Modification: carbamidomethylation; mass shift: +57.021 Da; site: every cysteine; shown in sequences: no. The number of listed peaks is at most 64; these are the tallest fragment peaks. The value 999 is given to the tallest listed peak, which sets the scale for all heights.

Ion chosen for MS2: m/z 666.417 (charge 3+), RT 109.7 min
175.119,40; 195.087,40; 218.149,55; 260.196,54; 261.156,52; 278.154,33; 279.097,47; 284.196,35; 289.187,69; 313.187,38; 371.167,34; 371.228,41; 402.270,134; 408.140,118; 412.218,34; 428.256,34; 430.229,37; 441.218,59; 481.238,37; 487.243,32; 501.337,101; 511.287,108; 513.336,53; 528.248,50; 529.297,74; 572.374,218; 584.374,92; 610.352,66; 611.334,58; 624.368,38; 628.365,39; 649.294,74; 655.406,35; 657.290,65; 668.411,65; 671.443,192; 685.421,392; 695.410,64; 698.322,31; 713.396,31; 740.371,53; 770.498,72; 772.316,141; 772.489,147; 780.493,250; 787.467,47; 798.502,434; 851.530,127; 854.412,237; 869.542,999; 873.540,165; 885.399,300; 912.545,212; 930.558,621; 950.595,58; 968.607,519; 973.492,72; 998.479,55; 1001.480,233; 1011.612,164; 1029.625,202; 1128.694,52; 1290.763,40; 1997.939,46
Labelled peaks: y2+ +AK at 218.149; y3+ +A at 289.187; y4+ +I at 402.270; y5+ +V at 501.337; y6+ +A at 572.374; y7+ +V at 671.443; y8+ +T at 772.489; y9+ +T at 873.540; y10+ +G at 930.558; y11+ +V at 1029.625; y12+ +V at 1128.694; b5+ at 513.336; b6+ +A at 584.374; b7+ +T at 685.421; b8+ +I at 798.502; b9+ +A at 869.542; b10+ +V at 968.607; y10-H2O+ at 912.545; y11-H2O+ at 1011.612; b8-H2O+ at 780.493; b9-H2O+ at 851.530; b10-H2O+ at 950.595; internal IAV at 284.196; internal TVAV at 371.228
Rank 1: KLVTAATIAVVGTTVAVIAAK, probability 0.99
PTMs: none
Formula: C91H165N23O26
Theoretical neutral mass: 1996.2296 Da
Bonds covered: 15 of 20
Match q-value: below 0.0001
Protein: Mitofilin (g.31313, A0A1B6FMU5)
Position in protein: 54-74
Observed mass: 1996.229 Da

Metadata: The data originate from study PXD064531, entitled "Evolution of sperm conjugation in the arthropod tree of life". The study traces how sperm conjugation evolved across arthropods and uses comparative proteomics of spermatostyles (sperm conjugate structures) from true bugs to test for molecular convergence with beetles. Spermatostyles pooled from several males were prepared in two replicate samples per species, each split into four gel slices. The sample: organism: Cuerna striata; material: spermatostyles (pooled from several males); extract: SDS-PAGE gel slice, in-gel tryptic digest; fraction: gel slice 3. Enzyme used for proteolysis: trypsin. Recorded on Orbitrap Fusion Lumos.